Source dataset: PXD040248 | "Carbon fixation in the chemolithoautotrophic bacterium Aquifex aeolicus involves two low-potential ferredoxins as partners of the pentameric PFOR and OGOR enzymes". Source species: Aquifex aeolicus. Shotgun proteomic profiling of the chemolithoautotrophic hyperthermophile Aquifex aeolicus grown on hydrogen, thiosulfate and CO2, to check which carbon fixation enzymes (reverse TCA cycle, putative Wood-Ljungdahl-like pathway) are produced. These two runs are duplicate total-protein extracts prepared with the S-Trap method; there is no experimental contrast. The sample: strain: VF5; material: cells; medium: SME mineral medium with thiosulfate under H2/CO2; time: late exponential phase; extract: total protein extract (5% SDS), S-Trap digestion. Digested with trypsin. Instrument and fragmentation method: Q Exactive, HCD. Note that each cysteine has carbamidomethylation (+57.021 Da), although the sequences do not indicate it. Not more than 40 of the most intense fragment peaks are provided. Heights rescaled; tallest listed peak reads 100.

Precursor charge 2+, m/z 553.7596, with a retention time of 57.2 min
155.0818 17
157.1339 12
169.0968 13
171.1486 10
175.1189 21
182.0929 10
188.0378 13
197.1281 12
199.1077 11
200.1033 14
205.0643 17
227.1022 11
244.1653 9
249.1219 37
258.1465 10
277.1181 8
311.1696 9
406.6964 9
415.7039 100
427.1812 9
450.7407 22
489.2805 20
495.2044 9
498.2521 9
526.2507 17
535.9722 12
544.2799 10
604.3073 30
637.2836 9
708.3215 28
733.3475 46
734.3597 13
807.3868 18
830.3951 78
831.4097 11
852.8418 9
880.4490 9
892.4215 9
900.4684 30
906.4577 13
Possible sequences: {"EFPEDSQVR": "99%"}
Monoisotopic mass: 1105.5040 Da; Error: +0.6 ppm; Explained intensity: 49%; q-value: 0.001; Protein: Probable DNA double-strand break repair Rad50 ATPase (rad50, O67124); Protein positions: 94-102; Taxon: Aquifex aeolicus; Stretches of unproven order: E1-F2, S6-V8
Explained peaks:
155.0818 17 ?
157.1339 12 ?
169.0968 13 ?
171.1486 10 ?
175.1189 21 y1
182.0929 10 ?
188.0378 13 ?
197.1281 12 ?
199.1077 11 internal PE-CO
200.1033 14 ?
205.0643 17 ?
227.1022 11 internal PE
244.1653 9 ?
249.1219 37 a2
258.1465 10 ?
277.1181 8 b2
311.1696 9 ?
406.6964 9 y7-H2O²⁺
415.7039 100 y7²⁺
427.1812 9 ?
450.7407 22 ?
489.2805 20 y4
495.2044 9 ?
498.2521 9 ?
526.2507 17 ?
535.9722 12 ?
544.2799 10 ?
604.3073 30 y5
637.2836 9 ?
708.3215 28 ?
733.3475 46 y6
734.3597 13 ?
807.3868 18 ?
830.3951 78 y7
831.4097 11 ?
852.8418 9 ?
880.4490 9 ?
892.4215 9 ?
900.4684 30 ?
906.4577 13 ?